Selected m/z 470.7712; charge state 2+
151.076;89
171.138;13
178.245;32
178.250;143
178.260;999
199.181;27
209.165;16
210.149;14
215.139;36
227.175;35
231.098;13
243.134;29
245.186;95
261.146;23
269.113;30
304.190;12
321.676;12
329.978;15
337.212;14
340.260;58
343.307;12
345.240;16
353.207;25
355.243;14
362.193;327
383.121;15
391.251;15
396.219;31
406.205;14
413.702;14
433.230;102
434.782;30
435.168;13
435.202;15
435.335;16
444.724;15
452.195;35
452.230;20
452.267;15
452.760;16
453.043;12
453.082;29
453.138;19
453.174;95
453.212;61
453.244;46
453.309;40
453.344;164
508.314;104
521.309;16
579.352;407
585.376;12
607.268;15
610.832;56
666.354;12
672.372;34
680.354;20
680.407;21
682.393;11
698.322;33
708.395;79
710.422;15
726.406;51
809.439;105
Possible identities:
- LTPPVATEL (prob. 99%)
PTMs: none
Cleavages seen: 5 of 8
Protein: Cell cycle and apoptosis regulator protein 2 (CCAR2, Q8N163)
Protein positions: 34-42
Organism: Homo sapiens
Neutral mass: 939.528 Da
Residues whose order the peaks leave open: L1-T2, P3-V5
Peaks accounted for: 215.139 (b2), 243.134 (y2-H2O), 261.146 (y2), 362.193 (y3), 433.230 (y4), 508.314 (b5), 579.352 (b6), 680.407 (b7), 708.395 (y7-H2O), 726.406 (y7), 809.439 (b8)

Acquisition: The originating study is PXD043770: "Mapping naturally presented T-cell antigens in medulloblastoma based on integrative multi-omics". Sampled organism(s): Homo sapiens. Enzyme field: none; sample not digested. These are CID spectra acquired on Orbitrap Fusion Lumos.